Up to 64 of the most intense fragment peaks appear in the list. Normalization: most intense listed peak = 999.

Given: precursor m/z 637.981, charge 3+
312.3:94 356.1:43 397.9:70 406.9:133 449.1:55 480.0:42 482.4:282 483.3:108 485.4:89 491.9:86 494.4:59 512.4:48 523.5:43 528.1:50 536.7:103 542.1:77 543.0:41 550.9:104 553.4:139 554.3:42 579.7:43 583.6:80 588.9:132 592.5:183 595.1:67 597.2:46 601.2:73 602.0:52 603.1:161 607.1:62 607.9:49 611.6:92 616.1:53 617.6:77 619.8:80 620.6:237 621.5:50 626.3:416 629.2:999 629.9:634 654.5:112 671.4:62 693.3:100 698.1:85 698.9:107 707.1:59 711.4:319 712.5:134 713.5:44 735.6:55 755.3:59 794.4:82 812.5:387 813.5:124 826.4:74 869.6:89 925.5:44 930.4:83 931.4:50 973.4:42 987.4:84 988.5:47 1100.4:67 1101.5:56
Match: EGRGDNWDGLTGTAGIHR (confidence 0.99)
PTMs: none | Calculated mass: 1910.8983 Da | Cleavages seen: 9 of 17 | Order not shown by the fragments: E1-D8, G15-I16
Peak assignments: b12^2 at 629.9, y8 at 812.5, y7 at 711.4, y4 at 482.4, b11-H2O^2 at 592.5, y5 at 553.4, y7 iso1 at 712.5, y8^2 at 406.9, y8 iso1 at 813.5, y6 at 654.5, y4 iso1 at 483.3, b10^2 at 550.9, y7-H2O at 693.3, y2 at 312.3, b9-H2O^2 at 485.4, b17^2 at 869.6, y10^2 at 491.9, b9 at 987.4, b8 at 930.4, y8-H2O at 794.4, b10 at 1100.4, b9^2 at 494.4, b10 iso1 at 1101.5, b8 iso1 at 931.4, b9 iso1 at 988.5, y9 at 925.5, y5 iso1 at 554.3

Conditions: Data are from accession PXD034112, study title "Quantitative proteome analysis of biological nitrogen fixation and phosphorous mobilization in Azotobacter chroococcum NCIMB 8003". Conditions of this sample: organism: Azotobacter chroococcum; strain: NCIMB 8003; material: cells. Proteolytic enzyme: trypsin. Mass spectrometer: Orbitrap Fusion. Fragmentation method: CID. Low-resolution MS/MS; allow 0.5 m/z on fragment masses.